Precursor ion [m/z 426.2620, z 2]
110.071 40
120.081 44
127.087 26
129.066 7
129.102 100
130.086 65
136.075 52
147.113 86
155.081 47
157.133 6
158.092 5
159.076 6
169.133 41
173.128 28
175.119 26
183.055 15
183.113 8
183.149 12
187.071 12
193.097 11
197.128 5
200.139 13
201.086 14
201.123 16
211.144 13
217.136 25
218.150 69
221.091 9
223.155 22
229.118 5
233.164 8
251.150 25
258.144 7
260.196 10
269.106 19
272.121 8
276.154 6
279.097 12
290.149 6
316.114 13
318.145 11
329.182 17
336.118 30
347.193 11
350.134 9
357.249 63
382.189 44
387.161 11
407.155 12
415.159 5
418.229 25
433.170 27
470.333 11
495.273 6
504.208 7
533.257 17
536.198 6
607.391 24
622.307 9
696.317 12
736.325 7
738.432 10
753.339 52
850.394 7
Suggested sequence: IMHIPLK (99%)
Mods: none; Molecular formula: C40H70N10O8S; Theoretical neutral mass: 850.5099 Da; Intensity explained: 35%; Observed mass: 850.509 Da
Interpreted peaks:
110.071 40 immonium H
120.081 44 ?
127.087 26 ?
129.066 7 ?
129.102 100 y1-H2O
130.086 65 y1-NH3
136.075 52 ?
147.113 86 y1
155.081 47 ?
157.133 6 ?
158.092 5 ?
159.076 6 ?
169.133 41 ?
173.128 28 ?
175.119 26 ?
183.055 15 ?
183.113 8 ?
183.149 12 ?
187.071 12 ?
193.097 11 ?
197.128 5 ?
200.139 13 ?
201.086 14 ?
201.123 16 ?
211.144 13 ?
217.136 25 a2
218.150 69 ?
221.091 9 ?
223.155 22 ?
229.118 5 ?
233.164 8 ?
251.150 25 ?
258.144 7 ?
260.196 10 y2
269.106 19 ?
272.121 8 ?
276.154 6 ?
279.097 12 ?
290.149 6 ?
316.114 13 ?
318.145 11 ?
329.182 17 ?
336.118 30 ?
347.193 11 ?
350.134 9 ?
357.249 63 y3
382.189 44 b3
387.161 11 ?
407.155 12 ?
415.159 5 ?
418.229 25 ?
433.170 27 ?
470.333 11 y4
495.273 6 b4
504.208 7 ?
533.257 17 ?
536.198 6 ?
607.391 24 y5
622.307 9 ?
696.317 12 ?
736.325 7 ?
738.432 10 y6
753.339 52 ?
850.394 7 ?

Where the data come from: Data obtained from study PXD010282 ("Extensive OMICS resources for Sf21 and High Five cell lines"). The study covers Spodoptera frugiperda and Trichoplusia ni. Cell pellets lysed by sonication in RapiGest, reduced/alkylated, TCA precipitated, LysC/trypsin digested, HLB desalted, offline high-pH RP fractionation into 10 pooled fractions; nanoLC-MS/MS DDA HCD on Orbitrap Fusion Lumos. Conditions of this sample: strain: Sf21; material: cells; extract: tryptic peptides, high pH reversed-phase prefractionated; method: MaxQuant Andromeda peak list, HCD FTMS. The protease used was trypsin. The software merged each recognised isotope cluster into one peak at charge 1.